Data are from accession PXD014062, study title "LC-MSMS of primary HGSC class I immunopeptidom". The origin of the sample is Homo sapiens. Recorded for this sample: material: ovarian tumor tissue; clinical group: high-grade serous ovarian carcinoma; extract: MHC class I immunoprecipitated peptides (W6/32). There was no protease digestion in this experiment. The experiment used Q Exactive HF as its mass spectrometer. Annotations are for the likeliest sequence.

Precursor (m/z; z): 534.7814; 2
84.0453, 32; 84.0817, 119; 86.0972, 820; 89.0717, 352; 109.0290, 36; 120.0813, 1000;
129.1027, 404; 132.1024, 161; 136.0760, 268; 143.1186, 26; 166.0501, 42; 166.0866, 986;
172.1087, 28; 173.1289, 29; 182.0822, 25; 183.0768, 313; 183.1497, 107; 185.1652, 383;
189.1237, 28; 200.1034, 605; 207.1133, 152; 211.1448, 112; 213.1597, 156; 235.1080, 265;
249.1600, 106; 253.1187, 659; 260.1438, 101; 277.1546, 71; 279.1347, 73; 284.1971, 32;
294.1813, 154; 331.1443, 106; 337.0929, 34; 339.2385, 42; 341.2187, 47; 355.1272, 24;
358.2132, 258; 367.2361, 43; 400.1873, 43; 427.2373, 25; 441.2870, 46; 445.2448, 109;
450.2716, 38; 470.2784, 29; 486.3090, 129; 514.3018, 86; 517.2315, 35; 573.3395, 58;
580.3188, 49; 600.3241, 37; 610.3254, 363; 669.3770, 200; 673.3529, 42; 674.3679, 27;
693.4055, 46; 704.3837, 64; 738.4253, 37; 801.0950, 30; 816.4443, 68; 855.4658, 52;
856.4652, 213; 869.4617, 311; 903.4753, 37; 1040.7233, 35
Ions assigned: 166.0866 y1, 253.1187 y2, 400.1873 y3, 610.3254 y5, 738.4253 y6, 869.4617 y7, 200.1034 b2, 331.1443 b3, 669.3770 b6, 816.4443 b7, 903.4753 b8, 235.1080 y2-H2O, 183.0768 b2-NH3, 172.1087 a2, 183.1497 internal PI-CO, 211.1448 internal PI, 260.1438 internal MK, 339.2385 internal KPI, 358.2132 internal PIF, 445.2448 internal PIFS, 470.2784 internal MKPI, 486.3090 internal KPIF, 84.0453 imm. Q-NH3, 84.0817 imm. K-NH3, 86.0972 imm. L/I, 120.0813 imm. F
Ranked matches: {"AQMKPIFSF": 0.99}
Modified residues: none | Molecular formula: C51H77N11O12S | Calculated mass: 1067.5474 Da | Precursor error: +0.8 ppm | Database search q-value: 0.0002 | Protein: Glutamate-rich WD repeat-containing protein 1 (GRWD1, Q9BQ67) | Protein positions: 202-210 | Precursor neutral mass: 1067.548 Da | Order taken from the database: A1-Q2, P5-I6